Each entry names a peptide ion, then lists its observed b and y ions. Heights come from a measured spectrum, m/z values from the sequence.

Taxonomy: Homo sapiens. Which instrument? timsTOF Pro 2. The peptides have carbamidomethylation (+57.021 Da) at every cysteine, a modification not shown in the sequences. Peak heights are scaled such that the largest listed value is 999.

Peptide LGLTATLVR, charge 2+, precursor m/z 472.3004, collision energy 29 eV
385.245 204 b4+
387.271 180 y3+
488.319 620 y4+
557.329 46 b6+
559.356 638 y5+
660.404 999 y6+
769.482 46 b8+
773.488 236 y7+
830.509 504 y8+

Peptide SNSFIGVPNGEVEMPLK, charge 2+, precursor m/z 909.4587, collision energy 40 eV
289.114 962 b3+
357.250 204 y3+
436.183 943 b4+
488.290 814 y4+
549.267 851 b5+
606.288 796 b6+
617.333 777 y5+
705.357 629 b7+
716.401 740 y6+
845.444 185 y7+
902.465 185 y8+
1016.508 407 y9+
1113.561 999 y10+
1201.585 611 b12+
1269.651 185 y12+

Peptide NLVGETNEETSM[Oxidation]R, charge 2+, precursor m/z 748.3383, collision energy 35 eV
228.134 980 b2+
327.203 528 b3+
384.224 942 b4+
409.186 999 y3+
510.234 679 y4+
513.267 999 b5+
639.277 396 y5+
882.362 622 y7+
983.410 377 y8+
1112.452 226 y9+
1169.474 415 y10+

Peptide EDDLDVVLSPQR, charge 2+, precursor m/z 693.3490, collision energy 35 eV
360.104 939 b3+
400.230 636 y3+
487.262 878 y4+
588.215 741 b5+
600.346 363 y5+
687.283 333 b6+
699.415 999 y6+
798.483 166 y7+
913.510 757 y8+
1026.594 348 y9+
1141.621 787 y10+

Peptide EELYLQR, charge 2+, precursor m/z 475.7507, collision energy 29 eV
259.092 150 b2+
303.178 183 y2+
372.177 241 b3+
416.262 999 y3+
579.325 972 y4+
692.409 501 y5+
821.452 137 y6+

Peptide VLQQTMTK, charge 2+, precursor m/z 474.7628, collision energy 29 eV
248.160 532 y2+
379.201 661 y3+
480.249 545 y4+
570.325 130 b5+
608.307 506 y5+
736.366 999 y6+
849.450 130 y7+

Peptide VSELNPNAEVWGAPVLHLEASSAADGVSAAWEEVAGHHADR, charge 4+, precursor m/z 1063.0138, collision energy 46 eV
316.150 799 b3+
346.665 749 y6++
361.183 999 y3+
429.234 662 b4+
498.242 512 y4+
543.277 899 b5+
560.760 674 y10++
640.330 662 b6+
653.800 475 y11++
692.322 137 y6+
754.373 437 b7+
825.410 437 b8+
846.398 512 y16++
862.428 125 y8+
939.430 350 y18++
954.453 300 b9+
974.948 125 y19++
991.470 287 y9+
1018.464 512 y20++
1053.521 325 b10+
1097.499 312 y22++
1218.562 524 y24++
1239.600 262 b11+
1377.629 325 y12+

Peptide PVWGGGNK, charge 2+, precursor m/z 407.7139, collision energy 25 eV
261.156 194 y2+
318.177 255 y3+
375.199 409 y4+
383.208 101 b3+
432.220 489 y5+
440.229 57 b4+
554.272 92 b6+
618.299 999 y6+
668.315 163 b7+
717.368 189 y7+

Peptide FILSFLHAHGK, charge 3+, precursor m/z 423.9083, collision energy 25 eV
341.193 790 y3+
405.224 328 y7++
412.230 581 y4+
448.741 999 y8++
505.283 895 y9++
549.289 984 y5+
561.825 432 y10++
662.373 671 y6+
809.442 507 y7+
896.474 522 y8+
1009.558 343 y9+

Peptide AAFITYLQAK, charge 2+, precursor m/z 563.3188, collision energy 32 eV
290.150 370 b3+
346.208 835 y3+
459.293 848 y4+
622.356 739 y5+
723.404 999 y6+
836.488 493 y7+
983.556 547 y8+